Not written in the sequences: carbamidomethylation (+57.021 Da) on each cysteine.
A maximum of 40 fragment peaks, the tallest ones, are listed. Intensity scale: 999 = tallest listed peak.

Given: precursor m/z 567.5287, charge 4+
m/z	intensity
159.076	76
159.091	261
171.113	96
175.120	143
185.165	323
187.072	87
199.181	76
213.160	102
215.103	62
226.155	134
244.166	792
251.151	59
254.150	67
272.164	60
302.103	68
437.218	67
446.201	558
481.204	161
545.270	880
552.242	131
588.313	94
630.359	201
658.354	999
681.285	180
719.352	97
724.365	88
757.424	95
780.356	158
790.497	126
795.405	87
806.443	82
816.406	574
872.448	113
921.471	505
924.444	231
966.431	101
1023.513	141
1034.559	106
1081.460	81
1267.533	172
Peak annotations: 244.166 y2 +PK, 724.365 y6, 795.405 y7 +A, 924.444 y8 +E, 1023.513 y9 +V, 446.201 b4, 545.270 b5 +V, 658.354 b6 +L, 757.424 b7 +V, 872.448 b8 +D, 226.155 y2-18, 630.359 a6, 159.076 internal-DA-28, 185.165 internal-VL-28, 187.072 internal-DA, 213.160 internal-VL, 215.103 internal-DV, 251.151 internal-HI, 437.218 internal-VEAH, 481.204 internal-HIDD, 159.091 W immonium
Suggested sequence: SRSDVLVDADWVEAHIDDPK [0.99]
Matched intensity: 65% | Cleavages seen: 10 of 19 | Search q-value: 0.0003 | Taxon: Streptomyces rimosus | Neutral mass: 2266.086 Da

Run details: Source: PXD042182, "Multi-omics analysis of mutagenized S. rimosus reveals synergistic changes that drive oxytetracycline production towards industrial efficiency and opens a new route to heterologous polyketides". Sample: Streptomyces rimosus subsp. rimosus. Sample details: material: cells. enzyme=trypsin. The instrument used was Q Exactive HF. The software merged each recognised isotope cluster into one peak at charge 1.